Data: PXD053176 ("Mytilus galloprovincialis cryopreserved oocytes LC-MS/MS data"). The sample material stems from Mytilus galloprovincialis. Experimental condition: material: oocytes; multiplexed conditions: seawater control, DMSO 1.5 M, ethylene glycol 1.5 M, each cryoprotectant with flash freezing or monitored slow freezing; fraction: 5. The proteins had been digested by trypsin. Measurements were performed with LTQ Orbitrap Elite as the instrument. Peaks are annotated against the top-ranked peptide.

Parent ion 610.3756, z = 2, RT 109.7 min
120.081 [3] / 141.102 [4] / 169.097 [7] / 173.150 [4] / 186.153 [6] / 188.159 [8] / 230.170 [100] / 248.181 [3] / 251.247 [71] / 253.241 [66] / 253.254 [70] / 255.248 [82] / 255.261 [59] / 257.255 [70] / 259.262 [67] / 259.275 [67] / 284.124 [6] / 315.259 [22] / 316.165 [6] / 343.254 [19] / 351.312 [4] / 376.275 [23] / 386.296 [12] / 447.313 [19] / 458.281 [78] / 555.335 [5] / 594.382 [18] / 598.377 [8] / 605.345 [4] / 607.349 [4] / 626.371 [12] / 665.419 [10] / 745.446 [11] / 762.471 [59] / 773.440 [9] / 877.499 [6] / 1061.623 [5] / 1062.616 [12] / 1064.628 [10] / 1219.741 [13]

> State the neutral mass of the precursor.
1218.737 Da, obtained as 2 × (m/z − 1.00728).

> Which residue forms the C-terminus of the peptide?
K = lysine.

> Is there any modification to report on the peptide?
Yes. Mods: a TMT 6/10/11-plex tag on the N-terminus and a TMT 6/10/11-plex tag on K7.

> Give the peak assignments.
{"376.275": "y1", "447.313": "y2", "594.382": "y3", "665.419": "y4", "762.471": "y5", "877.499": "y6", "343.254": "b1", "458.281": "b2", "555.335": "b3", "626.371": "b4", "773.440": "b5", "745.446": "y5-NH3", "315.259": "a1", "598.377": "a4", "1219.741": "p", "284.124": "int DPA", "316.165": "int PAF", "120.081": "imm F", "230.170": "tag ion"}

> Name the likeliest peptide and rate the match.
[TMT6plex]-LDPAFAK[TMT6plex]
Confidence in the match: high
Alternatives: none in contention